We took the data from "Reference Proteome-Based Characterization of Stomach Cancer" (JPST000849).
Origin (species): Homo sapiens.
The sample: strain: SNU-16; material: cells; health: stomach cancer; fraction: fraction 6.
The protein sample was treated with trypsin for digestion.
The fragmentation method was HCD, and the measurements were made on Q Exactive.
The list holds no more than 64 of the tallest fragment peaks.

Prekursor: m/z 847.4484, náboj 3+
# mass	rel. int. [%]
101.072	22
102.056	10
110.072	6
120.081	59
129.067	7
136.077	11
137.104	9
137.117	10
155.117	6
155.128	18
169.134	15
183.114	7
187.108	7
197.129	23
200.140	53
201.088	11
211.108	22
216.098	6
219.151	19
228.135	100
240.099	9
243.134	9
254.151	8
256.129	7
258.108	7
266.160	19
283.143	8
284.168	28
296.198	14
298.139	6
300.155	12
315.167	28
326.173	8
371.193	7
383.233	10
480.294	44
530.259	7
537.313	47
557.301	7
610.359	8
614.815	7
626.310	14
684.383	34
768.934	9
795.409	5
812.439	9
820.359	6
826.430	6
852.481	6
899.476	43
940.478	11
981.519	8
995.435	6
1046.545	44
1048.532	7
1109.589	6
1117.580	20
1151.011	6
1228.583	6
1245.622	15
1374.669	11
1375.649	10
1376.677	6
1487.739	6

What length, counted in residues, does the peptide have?
23 residues long.

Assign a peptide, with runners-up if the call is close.
NLSPVVSNELLEQAFSQFGPVEK[+8.0142]
P(correct): 99%

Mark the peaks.
b2	228.135
immonium F	120.081
a2	200.140
y5	537.313
y4	480.294
y9	1046.545
y8	899.476
y6	684.383
b3	315.167
y2	284.168
PV internal	197.129
b2-NH3	211.108
immonium Q	101.072
y10	1117.580
y2-H2O	266.160
y1	155.128
PV-CO internal	169.134
y11	1245.622
PVV internal	296.198
b9	940.478
y12	1374.669
immonium E	102.056
y1-H2O	137.117
y3	383.233
EQ-H2O internal	240.099
y7	812.439
EL internal	243.134
PVE internal	326.173
GPV internal	254.151
b6	610.359
y11-NH3 2+	614.815
EQ internal	258.108
LEQ internal	371.193
VS internal	187.108
y3-H2O 2+	183.114
b3-NH3	298.139
SQ internal	216.098
y7-NH3	795.409

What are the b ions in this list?
b2, b3, b6 and b9.